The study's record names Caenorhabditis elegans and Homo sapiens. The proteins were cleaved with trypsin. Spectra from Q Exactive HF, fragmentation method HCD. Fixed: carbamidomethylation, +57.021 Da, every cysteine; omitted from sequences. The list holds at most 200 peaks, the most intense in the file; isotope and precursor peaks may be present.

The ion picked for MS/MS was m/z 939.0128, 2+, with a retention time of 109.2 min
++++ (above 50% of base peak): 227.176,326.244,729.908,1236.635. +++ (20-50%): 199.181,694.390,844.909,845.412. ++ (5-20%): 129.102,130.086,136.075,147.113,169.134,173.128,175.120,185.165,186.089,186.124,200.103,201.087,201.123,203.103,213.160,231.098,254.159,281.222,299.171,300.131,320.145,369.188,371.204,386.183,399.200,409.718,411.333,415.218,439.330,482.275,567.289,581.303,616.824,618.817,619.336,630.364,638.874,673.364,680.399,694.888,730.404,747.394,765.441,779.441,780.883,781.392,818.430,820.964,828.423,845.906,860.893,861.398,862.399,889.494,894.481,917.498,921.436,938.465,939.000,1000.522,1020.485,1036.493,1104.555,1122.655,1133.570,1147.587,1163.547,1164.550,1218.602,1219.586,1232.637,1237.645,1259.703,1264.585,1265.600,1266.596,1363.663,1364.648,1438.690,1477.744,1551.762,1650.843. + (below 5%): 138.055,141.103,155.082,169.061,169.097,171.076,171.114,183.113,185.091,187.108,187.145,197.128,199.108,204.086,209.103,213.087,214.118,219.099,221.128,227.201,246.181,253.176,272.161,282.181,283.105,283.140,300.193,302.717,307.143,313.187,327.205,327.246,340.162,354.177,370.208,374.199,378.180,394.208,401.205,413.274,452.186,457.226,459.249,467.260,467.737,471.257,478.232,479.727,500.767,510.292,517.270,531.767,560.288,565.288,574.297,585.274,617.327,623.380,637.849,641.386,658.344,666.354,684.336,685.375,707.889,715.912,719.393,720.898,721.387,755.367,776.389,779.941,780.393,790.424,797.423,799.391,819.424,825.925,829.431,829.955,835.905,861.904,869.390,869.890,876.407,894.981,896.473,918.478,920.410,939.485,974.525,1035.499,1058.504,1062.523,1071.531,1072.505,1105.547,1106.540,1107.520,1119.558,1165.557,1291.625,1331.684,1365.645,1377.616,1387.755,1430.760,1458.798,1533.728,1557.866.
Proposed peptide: LLVISDPRIDHQAVTEA
ID confidence: high
Mods: none; Chemical formula: C82H137N23O27; Calculated monoisotopic mass: 1876.0054 Da; Backbone bonds with an ion: 11 of 16; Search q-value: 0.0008; Protein: Small ribosomal subunit protein uS2 (rps-0, P46769); Protein's organism: Caenorhabditis elegans; Specificity: one end was not made by the enzyme
Assigned peaks:
y_2 +EA: 219.099
y_3 +T: 320.145
y_7: 755.367
y_11: 1236.635
y_11++: 618.817
y_13 +SD: 1438.690
y_14 +I: 1551.762
y_14++: 776.389
y_15 +V: 1650.843
y_15++: 825.925
b_2 +LL: 227.176
b_3 +V: 326.244
b_4 +I: 439.330
b_6 +SD: 641.386
b_10: 1122.655
b_11 +H: 1259.703
b_11++: 630.364
b_12 +Q: 1387.755
b_12++: 694.390
b_13 +A: 1458.798
b_13++: 729.908
b_14 +V: 1557.866
b_14++: 779.441
b_15++ +T: 829.955
b_16++ +E: 894.481
y_2-H2O: 201.087
y_4-H2O: 401.205
b_6-H2O: 623.380
b_12-H2O++: 685.375
b_13-H2O++: 720.898
b_13-NH3++: 721.387
b_15-H2O++: 820.964
a_2: 199.181
a_4: 411.333
internal AV: 171.114
internal IS-CO: 173.128
internal IS-H2O: 183.113
internal DP-CO: 185.091
internal LV-CO: 185.165
internal QA: 200.103
internal IS: 201.123
internal TE-CO: 203.103
internal DP: 213.087
internal LV: 213.160
internal TE: 231.098
internal PR: 254.159
internal AVT: 272.161
internal VIS-H2O: 282.181
internal QAV: 299.171
internal VIS: 300.193
internal DPR: 369.188
internal LVIS: 413.274
internal VISD: 415.218
internal DHQA: 452.186
internal DPRI: 482.275
internal PRIDHQ: 747.394
b_3 M+1: 327.246
b_12++ M+1: 694.888
b_13++ M+1: 730.404
b_14++ M+1: 779.941
b_16++ M+1: 894.981
y_11 M+1: 1237.645